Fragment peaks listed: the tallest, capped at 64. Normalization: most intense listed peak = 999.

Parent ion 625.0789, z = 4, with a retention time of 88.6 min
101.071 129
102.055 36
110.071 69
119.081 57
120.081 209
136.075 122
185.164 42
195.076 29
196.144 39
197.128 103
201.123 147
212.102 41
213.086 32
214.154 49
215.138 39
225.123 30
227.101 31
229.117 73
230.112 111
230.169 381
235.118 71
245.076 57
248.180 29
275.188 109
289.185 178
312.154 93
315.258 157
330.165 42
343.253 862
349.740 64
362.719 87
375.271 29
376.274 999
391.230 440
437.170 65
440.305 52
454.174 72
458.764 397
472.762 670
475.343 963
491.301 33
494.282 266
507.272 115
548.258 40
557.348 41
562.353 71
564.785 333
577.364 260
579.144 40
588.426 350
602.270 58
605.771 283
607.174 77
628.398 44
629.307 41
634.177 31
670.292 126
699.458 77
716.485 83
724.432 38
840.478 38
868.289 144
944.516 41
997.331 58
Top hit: (+229.16)-IPHFGYC(+47.98)DEIDLTQLVK(+229.16) (90%)
Modified residues: a TMT 6/10/11-plex tag on the N-terminus, trioxidation on C7 and a TMT 6/10/11-plex tag on K17
Precursor error: -4.4 ppm
Bonds covered: 13 of 16
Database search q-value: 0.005
Protein: Lipoamide acyltransferase component of branched-chain alpha-keto acid dehydrogenase complex, mitochondrial (Dbt, P53395)
Protein positions: 273-289
Organism: Mus musculus
Order taken from the database: I10-T13
Fragment matches:
376.274: y1
475.343: y2
343.253: b1
472.762: b6++
391.230: b5++
230.169: cleaved tag
588.426: y3
605.771: b8++
577.364: b3
120.081: imm(F)
289.185: b3++
315.258: a1
201.123: int ID-CO
101.071: imm(Q)
670.292: b9++
136.075: imm(Y)
230.112: int TQ
197.128: int LT-H2O
312.154: int DLT-H2O
362.719: b4++
716.485: y4
699.458: y4-NH3
229.117: int ID
235.118: int PH
110.071: imm(H)
602.270: int PHFGY
245.076: int DE
440.305: b2
330.165: int DLT
944.516: b6
212.102: int TQ-H2O
548.258: b7++
215.138: int LT
724.432: b4
102.055: imm(E)

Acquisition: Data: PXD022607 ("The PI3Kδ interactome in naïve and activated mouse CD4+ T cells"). Derived from Mus musculus. Experimental condition: material: CD4+ T cell blasts; extract: streptavidin affinity purification; mixed: p110δ-AviTag vs control pull-down, unstimulated vs TCR-stimulated. Protease used: trypsin. Instrument: Q Exactive Plus, HCD.